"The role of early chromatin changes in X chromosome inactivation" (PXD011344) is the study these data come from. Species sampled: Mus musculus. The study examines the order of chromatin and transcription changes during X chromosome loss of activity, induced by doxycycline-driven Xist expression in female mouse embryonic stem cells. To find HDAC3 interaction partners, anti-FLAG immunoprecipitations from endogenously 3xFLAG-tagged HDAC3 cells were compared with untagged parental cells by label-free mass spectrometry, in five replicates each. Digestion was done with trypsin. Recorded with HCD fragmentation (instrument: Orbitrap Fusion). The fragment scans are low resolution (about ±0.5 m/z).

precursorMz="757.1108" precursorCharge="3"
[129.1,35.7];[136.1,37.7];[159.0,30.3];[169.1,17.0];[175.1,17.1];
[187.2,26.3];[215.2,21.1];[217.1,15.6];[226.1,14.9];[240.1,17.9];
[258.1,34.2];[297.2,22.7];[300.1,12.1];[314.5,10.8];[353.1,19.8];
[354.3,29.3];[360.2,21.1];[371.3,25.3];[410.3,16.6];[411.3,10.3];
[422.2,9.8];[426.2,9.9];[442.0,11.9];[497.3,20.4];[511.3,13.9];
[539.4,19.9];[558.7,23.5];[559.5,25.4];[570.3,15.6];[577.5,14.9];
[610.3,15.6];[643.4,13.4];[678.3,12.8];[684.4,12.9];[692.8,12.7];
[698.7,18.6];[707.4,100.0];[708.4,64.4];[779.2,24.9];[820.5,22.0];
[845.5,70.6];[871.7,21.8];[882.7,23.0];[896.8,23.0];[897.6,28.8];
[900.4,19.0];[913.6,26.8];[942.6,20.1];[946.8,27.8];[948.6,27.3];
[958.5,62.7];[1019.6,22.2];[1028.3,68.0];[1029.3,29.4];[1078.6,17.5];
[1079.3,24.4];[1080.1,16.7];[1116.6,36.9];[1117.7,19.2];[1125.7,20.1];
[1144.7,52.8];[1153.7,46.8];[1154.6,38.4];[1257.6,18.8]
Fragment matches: 175.1 [y1], 426.2 [y4], 497.3 [y5], 610.3 [y6], 707.4 [y7], 354.3 [y7++], 820.5 [y8], 948.6 [y10], 1019.6 [y11], 1116.6 [y12], 558.7 [y12++], 692.8 [y15++], 946.8 [y20++], 1028.3 [y21++], 1078.6 [y22++], 215.2 [b2], 1153.7 [b11], 577.5 [b11++], 360.2 [b3-H2O], 913.6 [b19-H2O++], 187.2 [a2], 136.1 [immonium Y], 1117.7 [y12 isotope], 1154.6 [b11 isotope]
Best hit: ITYVVRPGPGLPAGALPLAGPPR (0.99)
Theoretical neutral mass: 2268.3107 Da
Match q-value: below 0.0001
Taxon: Mus musculus
Stretches of unproven order: V4-G8, P9-L11, G14-A15, G20-P22